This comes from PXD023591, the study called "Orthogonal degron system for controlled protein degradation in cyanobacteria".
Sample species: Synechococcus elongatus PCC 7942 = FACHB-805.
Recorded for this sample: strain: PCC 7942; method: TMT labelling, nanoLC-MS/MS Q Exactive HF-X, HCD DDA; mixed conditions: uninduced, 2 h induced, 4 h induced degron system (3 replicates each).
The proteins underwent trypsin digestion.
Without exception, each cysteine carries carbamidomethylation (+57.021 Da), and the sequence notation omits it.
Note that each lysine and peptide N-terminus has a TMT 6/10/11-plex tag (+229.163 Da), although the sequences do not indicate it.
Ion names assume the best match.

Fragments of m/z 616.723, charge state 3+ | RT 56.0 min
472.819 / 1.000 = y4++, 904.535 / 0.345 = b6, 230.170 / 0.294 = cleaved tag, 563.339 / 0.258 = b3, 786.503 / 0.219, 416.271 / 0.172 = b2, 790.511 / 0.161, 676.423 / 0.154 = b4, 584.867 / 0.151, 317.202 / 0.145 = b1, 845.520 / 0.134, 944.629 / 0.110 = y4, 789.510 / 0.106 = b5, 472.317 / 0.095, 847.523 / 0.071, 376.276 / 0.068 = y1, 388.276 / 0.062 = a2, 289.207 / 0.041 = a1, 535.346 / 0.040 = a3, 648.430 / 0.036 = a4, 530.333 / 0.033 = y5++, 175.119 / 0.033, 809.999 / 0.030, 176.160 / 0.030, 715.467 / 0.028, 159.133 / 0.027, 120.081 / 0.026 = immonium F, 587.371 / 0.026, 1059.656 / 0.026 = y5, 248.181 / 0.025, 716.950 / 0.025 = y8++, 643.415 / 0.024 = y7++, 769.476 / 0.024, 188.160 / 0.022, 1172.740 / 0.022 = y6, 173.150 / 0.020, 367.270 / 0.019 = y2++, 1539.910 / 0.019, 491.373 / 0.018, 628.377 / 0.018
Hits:
* SVFIIDPNKK, confident
Modified residues: only the fixed ones; Molecular formula: C78[13C]12H149N16[15N]3O21; Monoisotopic mass: 1847.1489 Da; Bond coverage: 8 of 9; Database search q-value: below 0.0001; Measured neutral mass: 1847.147 Da; Residues the ladder does not order: P7-N8